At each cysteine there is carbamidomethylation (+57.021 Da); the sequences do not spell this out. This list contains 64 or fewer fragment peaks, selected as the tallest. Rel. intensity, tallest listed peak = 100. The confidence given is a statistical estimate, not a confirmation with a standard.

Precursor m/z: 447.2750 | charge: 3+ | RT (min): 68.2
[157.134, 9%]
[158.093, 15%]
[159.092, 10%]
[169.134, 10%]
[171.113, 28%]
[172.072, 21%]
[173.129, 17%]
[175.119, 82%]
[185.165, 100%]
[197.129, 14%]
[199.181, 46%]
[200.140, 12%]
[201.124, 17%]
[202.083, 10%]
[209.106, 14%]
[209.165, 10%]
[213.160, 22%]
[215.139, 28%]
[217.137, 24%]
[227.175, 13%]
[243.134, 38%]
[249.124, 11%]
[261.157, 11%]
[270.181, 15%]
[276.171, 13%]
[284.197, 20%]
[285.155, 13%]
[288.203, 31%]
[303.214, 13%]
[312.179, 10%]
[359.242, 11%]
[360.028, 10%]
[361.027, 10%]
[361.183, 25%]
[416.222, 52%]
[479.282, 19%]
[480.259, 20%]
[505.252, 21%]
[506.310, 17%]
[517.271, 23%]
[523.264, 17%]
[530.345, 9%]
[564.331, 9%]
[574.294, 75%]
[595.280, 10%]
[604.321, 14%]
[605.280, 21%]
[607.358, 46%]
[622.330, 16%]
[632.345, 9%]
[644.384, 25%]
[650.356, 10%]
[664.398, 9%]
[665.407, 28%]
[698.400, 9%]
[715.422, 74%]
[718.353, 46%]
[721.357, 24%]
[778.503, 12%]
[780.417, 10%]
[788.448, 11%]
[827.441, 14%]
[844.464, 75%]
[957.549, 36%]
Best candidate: VIGLLEANNIKR
Confidence: almost certain
Modifications: none | Elemental formula: C59H106N18O17 | Calculated monoisotopic mass: 1338.7983 Da | Mass error: +3.6 ppm | Intensity explained: 37% | Cleavages seen: 9 of 11 | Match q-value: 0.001 | Residues whose order the peaks leave open: V1-I2, N9-I10
Assigned peaks: 175.12 -> y1, 303.21 -> y2, 530.35 -> y4, 644.38 -> y5, 715.42 -> y6, 844.46 -> y7, 957.55 -> y8, 479.28 -> y8^2+, 564.33 -> y10^2+, 213.16 -> b2, 270.18 -> b3, 158.09 -> y1-NH3, 200.14 -> y3-NH3^2+, 698.40 -> y6-NH3, 827.44 -> y7-NH3, 185.17 -> a2, 284.20 -> int(IGL)

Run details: Proteins were digested with trypsin. These spectra were measured on Q Exactive.